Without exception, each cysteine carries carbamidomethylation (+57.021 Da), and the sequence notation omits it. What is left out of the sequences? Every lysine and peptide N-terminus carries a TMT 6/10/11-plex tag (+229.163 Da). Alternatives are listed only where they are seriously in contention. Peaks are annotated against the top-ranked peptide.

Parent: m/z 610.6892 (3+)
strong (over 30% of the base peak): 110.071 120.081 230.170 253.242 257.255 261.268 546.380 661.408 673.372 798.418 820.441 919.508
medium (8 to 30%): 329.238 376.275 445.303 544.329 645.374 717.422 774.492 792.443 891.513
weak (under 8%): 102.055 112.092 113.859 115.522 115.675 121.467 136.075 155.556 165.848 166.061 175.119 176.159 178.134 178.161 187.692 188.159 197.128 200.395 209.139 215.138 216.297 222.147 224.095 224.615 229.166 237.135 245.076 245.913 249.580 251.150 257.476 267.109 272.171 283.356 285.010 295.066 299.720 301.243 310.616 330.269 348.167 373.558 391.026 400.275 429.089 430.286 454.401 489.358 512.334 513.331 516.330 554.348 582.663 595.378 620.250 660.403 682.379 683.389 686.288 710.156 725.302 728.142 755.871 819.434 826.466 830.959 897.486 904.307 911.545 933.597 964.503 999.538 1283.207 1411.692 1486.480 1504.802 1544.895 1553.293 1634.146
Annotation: y(1)+ 376.275 | y(2)+ 489.358 | y(3)+ 546.380 | y(4)+ 661.408 | y(5)+ 774.492 | y(6)+ 911.545 | b(1)+ 329.238 | b(2)+ 430.286 | b(3)+ 544.329 | b(4)+ 673.372 | b(5)+ 820.441 | b(6)+ 919.508 | a(1)+ 301.243 | a(3)+ 516.330 | a(4)+ 645.374 | a(5)+ 792.443 | a(6)+ 891.513 | VH-CO internal 209.139 | VH internal 237.135 | HI internal 251.150 | Imm-E 102.055 | Imm-H 110.071 | Imm-F 120.081 | tag ion 230.170
Peptide: VTNEFVHIN[+0.9840]GLK
How sure: near certain
Modified residues: deamidation on N9 | Chemical formula: C78[13C]8H138N18[15N]2O23 | Calculated monoisotopic mass: 1829.0453 Da | Precursor mass error: +0.3 ppm | Explained intensity: 63% | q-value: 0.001 | Protein match: Serine/threonine-protein phosphatase (MGAL_10B078056, A0A8B6FUF1) | Position in protein: 230-241 | Protein's organism: Mytilus galloprovincialis

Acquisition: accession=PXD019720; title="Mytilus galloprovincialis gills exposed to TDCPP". The sample was taken from Mytilus galloprovincialis. The digest was prepared with trypsin. Run on LTQ Orbitrap Elite.